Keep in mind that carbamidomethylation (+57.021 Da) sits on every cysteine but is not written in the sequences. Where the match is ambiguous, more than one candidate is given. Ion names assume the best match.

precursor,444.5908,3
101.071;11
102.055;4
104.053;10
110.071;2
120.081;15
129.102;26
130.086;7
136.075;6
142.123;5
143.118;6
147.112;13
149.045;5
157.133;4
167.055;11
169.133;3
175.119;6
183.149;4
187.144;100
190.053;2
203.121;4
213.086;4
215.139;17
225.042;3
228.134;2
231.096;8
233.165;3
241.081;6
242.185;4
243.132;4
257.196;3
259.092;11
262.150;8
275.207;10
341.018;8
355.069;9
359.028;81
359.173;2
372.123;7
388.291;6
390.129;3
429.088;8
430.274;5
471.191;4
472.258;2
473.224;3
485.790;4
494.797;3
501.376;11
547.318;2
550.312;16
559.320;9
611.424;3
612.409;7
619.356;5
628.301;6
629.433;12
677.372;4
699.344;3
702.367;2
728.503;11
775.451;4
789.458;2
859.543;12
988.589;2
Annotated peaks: 101.071 [imm. Q], 102.055 [imm. E], 104.053 [imm. M], 129.102 [y1-H2O+], 130.086 [y1-NH3+], 147.112 [y1+], 187.144 [a2+], 215.139 [b2+], 228.134 [int. VQ], 231.096 [int. EE-CO], 241.081 [int. EE-H2O], 242.185 [int. LK], 243.132 [int. IE], 257.196 [y2-H2O+], 259.092 [int. EE], 275.207 [y2+], 359.173 [int. MVQ], 388.291 [y3+], 430.274 [y7++], 472.258 [int. MVQL], 473.224 [b4+], 485.790 [y8-H2O++], 494.797 [y8++], 501.376 [y4+], 550.312 [y9-H2O++], 559.320 [y9++], 612.409 [y5-NH3+], 629.433 [y5+], 728.503 [y6+], 859.543 [y7+], 988.589 [y8+]
Peptide call: TIEEMVQLLKK (prob. 99%)
Elemental formula: C59H106N14O18S; Cleavages seen: 9 of 10; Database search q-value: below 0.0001; Protein's organism: Nasonia vitripennis; Observed mass: 1330.751 Da

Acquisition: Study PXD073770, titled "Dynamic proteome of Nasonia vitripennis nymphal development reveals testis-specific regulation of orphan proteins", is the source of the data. Material from Nasonia vitripennis was analysed. Protease for the digest: trypsin. Instrument: Q Exactive HF.